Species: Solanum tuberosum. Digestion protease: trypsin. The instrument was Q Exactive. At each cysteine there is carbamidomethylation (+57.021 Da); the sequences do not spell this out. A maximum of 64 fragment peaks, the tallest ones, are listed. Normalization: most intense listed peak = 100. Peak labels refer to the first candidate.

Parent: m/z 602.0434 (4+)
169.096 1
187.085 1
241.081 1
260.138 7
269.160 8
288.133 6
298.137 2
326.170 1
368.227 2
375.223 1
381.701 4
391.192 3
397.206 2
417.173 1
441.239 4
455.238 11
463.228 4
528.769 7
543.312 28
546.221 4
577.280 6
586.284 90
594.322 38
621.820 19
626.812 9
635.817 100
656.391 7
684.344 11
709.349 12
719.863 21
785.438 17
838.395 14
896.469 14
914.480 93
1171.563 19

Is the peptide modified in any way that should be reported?
No modifications to list.

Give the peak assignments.
269.160: y2 +HL; 368.227: y3 +V; 594.322: y5 +PE; 709.349: y6 +D; 838.395: y7 +E; 381.701: b6^2; 455.238: b7^2 +F; 528.769: b8^2 +F; 1171.563: b9 +D; 586.284: b9^2; 391.192: b9^3; 635.817: b10^2 +V; 684.344: b11^2 +P; 719.863: b12^2 +A; 577.280: b9-H2O^2; 626.812: b10-H2O^2; 169.096: int(PA); 298.137: int(PAE); 326.170: int(PEV); 397.206: int(VPAE); 463.228: int(PEVH)

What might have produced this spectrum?
#1 RKPQDHFFDVPAEEDPEVHL (0.99)

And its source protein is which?
Protein kinase domain-containing protein (KY290_006585, A0ABQ7WHE7), residues 254 to 273; number of other genes with the same peptide: 3.

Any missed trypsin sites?
Missed sites: 1, after R1.

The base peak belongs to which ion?
Peak at m/z 635.817, assigned b10^2: the first 10 residues (RKPQDHFFDV), charge 2+.